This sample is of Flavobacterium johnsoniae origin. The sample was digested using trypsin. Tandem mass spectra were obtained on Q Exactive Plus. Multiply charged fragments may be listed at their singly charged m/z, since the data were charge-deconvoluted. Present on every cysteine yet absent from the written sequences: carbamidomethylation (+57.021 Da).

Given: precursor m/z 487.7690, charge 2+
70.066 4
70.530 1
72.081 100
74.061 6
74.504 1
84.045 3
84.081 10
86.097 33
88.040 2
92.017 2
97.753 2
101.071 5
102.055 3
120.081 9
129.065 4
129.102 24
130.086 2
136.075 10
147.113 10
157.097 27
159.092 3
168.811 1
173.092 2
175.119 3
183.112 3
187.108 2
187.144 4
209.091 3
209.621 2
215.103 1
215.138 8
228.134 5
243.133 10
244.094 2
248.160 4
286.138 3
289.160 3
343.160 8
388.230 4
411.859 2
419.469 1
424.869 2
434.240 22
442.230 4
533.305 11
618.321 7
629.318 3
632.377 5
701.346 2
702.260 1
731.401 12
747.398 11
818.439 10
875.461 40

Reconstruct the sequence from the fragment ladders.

The 2+ precursor ion, m/z 487.7690, has neutral mass 973.523 Da.

y ladder (C-terminus first), start = water + proton (19.018):
y1 147.113: +128.095 = K
y2 248.160: +101.047 = T
y3 434.240: +186.080 = W
y4 533.305: +99.065 = V
y5 632.377: +99.072 = V
y6 747.398: +115.021 = D
y7 818.439: +71.041 = A
y8 875.461: +57.022 = G
Mass difference, last y ion to MH+: 99.07 = V

From a start of one proton (1.007), the b ions read from the N-terminal end:
b ion 157.097: +156.090 = perhaps R, or G + V (order unknown)
b ion 228.134: +71.037 = A
b ion 343.160: +115.026 = D
b ion 442.230: +99.070 = V

The peptide that matches is VGADVVWTK, with a calculated mass of 973.523 Da.

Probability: 99%
Explained peaks: 72.081 is immonium V, 875.461 is y8, 157.097 is b2, 129.102 is a2, 434.240 is y3, 747.398 is y6, 533.305 is y4, 818.439 is y7, 84.081 is immonium K-NH3, 147.113 is y1, 343.160 is b4, 74.061 is immonium T, 101.071 is int(GA-CO), 632.377 is y5, 228.134 is b3, 248.160 is y2, 129.065 is int(GA), 442.230 is b5, 159.092 is immonium W, 286.138 is int(ADV), 130.086 is y1-NH3, 187.108 is int(DV-CO), 244.094 is int(GAD), 88.040 is immonium D, 215.103 is int(DV)